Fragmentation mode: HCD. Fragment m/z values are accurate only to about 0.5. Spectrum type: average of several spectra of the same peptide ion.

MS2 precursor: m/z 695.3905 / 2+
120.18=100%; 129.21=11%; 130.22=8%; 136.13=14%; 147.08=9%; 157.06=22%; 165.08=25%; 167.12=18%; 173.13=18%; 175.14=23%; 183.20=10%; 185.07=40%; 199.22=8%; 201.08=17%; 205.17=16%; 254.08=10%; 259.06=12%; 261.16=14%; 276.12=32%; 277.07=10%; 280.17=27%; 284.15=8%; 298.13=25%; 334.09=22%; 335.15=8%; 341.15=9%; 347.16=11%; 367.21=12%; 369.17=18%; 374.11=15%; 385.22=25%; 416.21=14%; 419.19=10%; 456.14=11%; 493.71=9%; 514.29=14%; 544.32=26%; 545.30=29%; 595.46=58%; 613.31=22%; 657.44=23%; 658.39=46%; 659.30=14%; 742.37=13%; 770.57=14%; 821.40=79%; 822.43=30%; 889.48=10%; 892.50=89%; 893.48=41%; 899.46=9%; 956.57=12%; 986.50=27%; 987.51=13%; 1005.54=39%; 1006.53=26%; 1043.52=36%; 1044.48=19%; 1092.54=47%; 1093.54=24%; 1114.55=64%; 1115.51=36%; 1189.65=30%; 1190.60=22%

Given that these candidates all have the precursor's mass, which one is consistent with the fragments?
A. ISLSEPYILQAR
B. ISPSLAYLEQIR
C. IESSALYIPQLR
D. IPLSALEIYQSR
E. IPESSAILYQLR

Candidate B. Number of matched b and y ions: 5 for A, 13 for B, 2 for C, 2 for D and 3 for E.

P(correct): 99%
Peaks accounted for:
136.13	Y immonium
157.06	y1-H2O
173.13	a2
175.14	y1
183.20	b2-H2O
201.08	b2
280.17	b3-H2O
298.13	b3
367.21	b4-H2O
385.22	b4
416.21	y3
545.30	y4
595.46	y10++
658.39	y5
659.30	y5 isotope
821.40	y6
822.43	y6 isotope
892.50	y7
893.48	y7 isotope
956.57	b9-H2O
1005.54	y8
1006.53	y8 isotope
1092.54	y9
1093.54	y9 isotope
1189.65	y10
1190.60	y10 isotope